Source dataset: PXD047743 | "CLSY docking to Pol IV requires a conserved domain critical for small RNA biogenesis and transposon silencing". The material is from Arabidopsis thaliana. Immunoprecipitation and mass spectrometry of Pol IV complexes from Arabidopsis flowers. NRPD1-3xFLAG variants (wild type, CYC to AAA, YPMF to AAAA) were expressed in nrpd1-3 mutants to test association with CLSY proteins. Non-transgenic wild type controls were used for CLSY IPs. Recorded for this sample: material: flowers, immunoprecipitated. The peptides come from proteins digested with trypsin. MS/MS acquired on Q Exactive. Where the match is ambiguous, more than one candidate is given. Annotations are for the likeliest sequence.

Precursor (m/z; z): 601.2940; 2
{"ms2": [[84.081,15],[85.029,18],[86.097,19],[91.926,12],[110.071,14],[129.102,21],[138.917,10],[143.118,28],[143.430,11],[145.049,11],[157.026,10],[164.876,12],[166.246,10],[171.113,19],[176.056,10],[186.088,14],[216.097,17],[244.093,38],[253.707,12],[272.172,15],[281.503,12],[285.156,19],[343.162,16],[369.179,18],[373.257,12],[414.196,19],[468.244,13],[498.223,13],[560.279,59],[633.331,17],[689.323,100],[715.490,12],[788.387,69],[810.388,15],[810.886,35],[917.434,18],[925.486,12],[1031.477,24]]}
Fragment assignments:
272.172 → y2
560.279 → y5
689.323 → y6
788.387 → y7
917.434 → y8
1031.477 → y9
171.113 → b2
285.156 → b3
414.196 → b4
143.118 → a2
186.088 → int(AN)
216.097 → int(NE-28)
244.093 → int(NE)
343.162 → int(NEV)
Call: VANEVESSNPR
Conf.: confident, 99%
Also possible: none found
PTMs: none
Share of listed intensity explained: 57%
Cleavages seen: 6 of 10